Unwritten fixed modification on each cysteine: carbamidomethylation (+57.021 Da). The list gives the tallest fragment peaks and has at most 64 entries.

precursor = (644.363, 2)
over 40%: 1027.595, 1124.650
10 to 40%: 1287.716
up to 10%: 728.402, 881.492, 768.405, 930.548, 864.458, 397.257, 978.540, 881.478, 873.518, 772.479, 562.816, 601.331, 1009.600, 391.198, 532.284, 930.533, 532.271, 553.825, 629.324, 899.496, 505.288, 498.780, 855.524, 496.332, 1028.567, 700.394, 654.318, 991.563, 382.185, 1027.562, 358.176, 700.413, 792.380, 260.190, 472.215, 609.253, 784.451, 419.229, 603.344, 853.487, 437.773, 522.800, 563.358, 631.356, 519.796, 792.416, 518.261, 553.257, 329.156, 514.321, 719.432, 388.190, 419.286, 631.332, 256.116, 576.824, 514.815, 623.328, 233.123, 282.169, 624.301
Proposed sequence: YPPGTYLVHLK [firm, 99%]
Modified residues: none
Molecular formula: C63H94N14O15
Matched intensity: 67%
Bond coverage: 7 of 10
Peptide ends: one end was not made by the enzyme
Peak annotations:
| m/z | ion |
|---|---|
| 358.176 | b3+ |
| 397.257 | y3+ |
| 496.332 | y4+ |
| 505.288 | y9-H2O++ |
| 553.825 | y10-H2O++ |
| 562.816 | y10++ |
| 772.479 | y6+ |
| 792.380 | b7+ |
| 855.524 | y7-H2O+ |
| 873.518 | y7+ |
| 930.548 | y8+ |
| 1009.600 | y9-H2O+ |
| 1027.595 | y9+ |
| 1124.650 | y10+ |
| 1287.716 | precursor+ |

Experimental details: In terms of species, the sample is from Chryseobacterium nematophagum. Experimental condition: material: culture supernatant (secreted proteins); genotype: wild type; time: overnight culture; extract: TCA precipitation. The sample was digested using trypsin. The peptides were measured on timsTOF HT.